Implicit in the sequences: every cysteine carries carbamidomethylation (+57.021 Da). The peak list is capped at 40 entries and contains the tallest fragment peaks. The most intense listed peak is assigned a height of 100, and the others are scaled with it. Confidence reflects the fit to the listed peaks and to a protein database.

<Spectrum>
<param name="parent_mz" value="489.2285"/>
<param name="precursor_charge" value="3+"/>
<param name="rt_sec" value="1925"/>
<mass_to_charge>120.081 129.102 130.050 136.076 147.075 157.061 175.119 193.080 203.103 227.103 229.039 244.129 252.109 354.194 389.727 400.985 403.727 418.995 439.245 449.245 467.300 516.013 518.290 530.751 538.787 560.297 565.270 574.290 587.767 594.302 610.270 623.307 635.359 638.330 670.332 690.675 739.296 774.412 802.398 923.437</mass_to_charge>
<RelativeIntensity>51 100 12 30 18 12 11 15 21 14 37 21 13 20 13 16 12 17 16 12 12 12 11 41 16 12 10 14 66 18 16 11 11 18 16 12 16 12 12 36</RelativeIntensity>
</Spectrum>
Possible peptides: {"KSYCAEIAHNVSS": 0.99}
Modifications: only the fixed ones
Calculated monoisotopic mass: 1464.6667 Da
Precursor error: -2.1 ppm
Share of listed intensity explained: 26%
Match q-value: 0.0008
Protein match: Large ribosomal subunit protein eL32 (RPL32, P62910)
Location: 93-105
Species: Homo sapiens
Neutral mass: 1464.664 Da
Order not fixed by the main ion series: K1-A5, I7-A8
Peak labels:
587.767	b(10)++
530.751	b(9)++
923.437	b(8)+
136.076	immonium Y
739.296	b(6)+
610.270	b(5)+
193.080	y(2)+

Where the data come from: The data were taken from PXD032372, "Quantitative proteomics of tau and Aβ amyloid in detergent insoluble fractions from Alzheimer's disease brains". Species of origin: Homo sapiens. Conditions of this sample: material: frontal cortex; clinical group: Alzheimer's disease. The peptides come from proteins digested with Lys-N. Recorded with HCD fragmentation (instrument: Orbitrap Eclipse).